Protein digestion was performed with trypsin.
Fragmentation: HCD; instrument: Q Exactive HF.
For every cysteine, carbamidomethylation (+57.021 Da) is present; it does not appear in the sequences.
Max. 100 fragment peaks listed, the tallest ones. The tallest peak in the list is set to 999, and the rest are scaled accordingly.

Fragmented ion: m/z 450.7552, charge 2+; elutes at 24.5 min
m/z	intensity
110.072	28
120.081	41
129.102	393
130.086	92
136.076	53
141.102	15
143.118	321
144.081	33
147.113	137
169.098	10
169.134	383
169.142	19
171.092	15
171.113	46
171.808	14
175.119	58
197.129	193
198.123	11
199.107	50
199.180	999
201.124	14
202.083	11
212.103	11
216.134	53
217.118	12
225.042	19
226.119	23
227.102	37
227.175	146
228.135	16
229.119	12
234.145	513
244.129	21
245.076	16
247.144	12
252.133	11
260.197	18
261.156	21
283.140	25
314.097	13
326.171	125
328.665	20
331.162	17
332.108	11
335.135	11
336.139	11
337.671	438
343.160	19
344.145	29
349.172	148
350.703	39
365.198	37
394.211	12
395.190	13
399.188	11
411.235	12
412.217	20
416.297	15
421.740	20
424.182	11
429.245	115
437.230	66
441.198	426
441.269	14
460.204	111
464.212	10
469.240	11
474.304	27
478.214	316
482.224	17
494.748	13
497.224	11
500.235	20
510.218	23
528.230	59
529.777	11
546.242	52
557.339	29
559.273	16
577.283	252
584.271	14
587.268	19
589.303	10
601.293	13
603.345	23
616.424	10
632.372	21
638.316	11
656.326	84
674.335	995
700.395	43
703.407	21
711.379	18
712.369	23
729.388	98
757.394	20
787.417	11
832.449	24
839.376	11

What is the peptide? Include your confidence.
1. IIPVEDSK | almost certain, 99%

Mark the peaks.
147.113	y(1)
234.145	y(2)
349.172	y(3)
478.214	y(4)
577.283	y(5)
674.335	y(6)
337.671	y(6) 2+
787.417	y(7)
394.211	y(7) 2+
227.175	b(2)
129.102	y(1)-H2O
130.086	y(1)-NH3
216.134	y(2)-H2O
217.118	y(2)-NH3
331.162	y(3)-H2O
460.204	y(4)-H2O
559.273	y(5)-H2O
656.326	y(6)-H2O
328.665	y(6)-H2O 2+
199.180	a(2)
169.134	internal PV-CO
197.129	internal PV
201.124	internal VE-CO
229.119	internal VE
245.076	internal ED
314.097	internal EDS-H2O
326.171	internal PVE
332.108	internal EDS
344.145	internal VED
441.198	internal PVED
528.230	internal PVEDS

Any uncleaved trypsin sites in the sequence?
None.

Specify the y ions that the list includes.
y1, y2, y3, y4, y5, y6 and y7.

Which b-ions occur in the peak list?
b2.